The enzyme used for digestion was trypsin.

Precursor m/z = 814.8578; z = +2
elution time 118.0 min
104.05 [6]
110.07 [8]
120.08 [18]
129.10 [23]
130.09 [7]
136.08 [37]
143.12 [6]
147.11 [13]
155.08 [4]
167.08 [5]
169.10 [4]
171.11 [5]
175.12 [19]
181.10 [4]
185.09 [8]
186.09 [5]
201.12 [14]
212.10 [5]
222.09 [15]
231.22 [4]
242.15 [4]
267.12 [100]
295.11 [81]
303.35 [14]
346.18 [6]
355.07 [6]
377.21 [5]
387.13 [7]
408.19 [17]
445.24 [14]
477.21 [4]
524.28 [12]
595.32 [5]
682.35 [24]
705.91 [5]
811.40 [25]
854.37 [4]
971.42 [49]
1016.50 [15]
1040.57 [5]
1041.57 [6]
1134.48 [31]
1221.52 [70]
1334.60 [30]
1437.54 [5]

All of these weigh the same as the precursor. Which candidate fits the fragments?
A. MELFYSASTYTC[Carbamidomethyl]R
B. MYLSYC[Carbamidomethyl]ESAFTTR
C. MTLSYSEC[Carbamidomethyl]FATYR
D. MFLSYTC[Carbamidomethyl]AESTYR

Answer: B

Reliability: 99%
Matched peaks: immonium M 104.05 | immonium F 120.08 | immonium Y 136.08 | y1 175.12 | internal LS 201.12 | a2 267.12 | b2 295.11 | y3 377.21 | b3 408.19 | b4-H2O 477.21 | y4 524.28 | y5 595.32 | y6 682.35 | y7 811.40 | y8 971.42 | y9 1134.48 | y10 1221.52 | y11 1334.60